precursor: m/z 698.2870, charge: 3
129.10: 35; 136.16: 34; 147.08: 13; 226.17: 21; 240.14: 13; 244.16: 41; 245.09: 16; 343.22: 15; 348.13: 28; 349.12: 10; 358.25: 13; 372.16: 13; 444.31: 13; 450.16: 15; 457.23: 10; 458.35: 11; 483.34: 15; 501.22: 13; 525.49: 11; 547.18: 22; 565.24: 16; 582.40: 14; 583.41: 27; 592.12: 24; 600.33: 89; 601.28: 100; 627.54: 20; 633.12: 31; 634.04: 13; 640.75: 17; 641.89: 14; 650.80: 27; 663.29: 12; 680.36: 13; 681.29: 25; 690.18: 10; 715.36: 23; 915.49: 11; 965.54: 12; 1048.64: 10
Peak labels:
129.10  a1 or y1-H2O
147.08  y1
226.17  y2-H2O
244.16  y2
343.22  b3
358.25  b6++ or y6++
372.16  y3
457.23  y8-H3PO4++
458.35  b8++
483.34  y4-H2O
501.22  y4
583.41  b10-H3PO4++
600.33  b5
640.75  b11-H3PO4++ or y11-H3PO4++
715.36  y6 or b6
915.49  b8
Top hit: REGKEDEAS[Phospho]T[Phospho]DVDEKPK
Probability correct: 99%
Monoisotopic mass: 2091.8399 Da | Precursor error: -0.3 ppm | Explained intensity: 42% | Bond coverage: 7 of 16 | Protein match: Monocarboxylate transporter 1 (Slc16a1, P53986) | Location: 453-469 | Protein's organism: Mus musculus | Measured neutral mass: 2091.839 Da | Residues whose order the peaks leave open: R1-G3, K4-E5, D6-A8, S9-D13

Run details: The sample was prepared from Mus musculus. For these measurements the instrument was Orbitrap Fusion Lumos. Expect fragment mass errors of up to 0.5 m/z.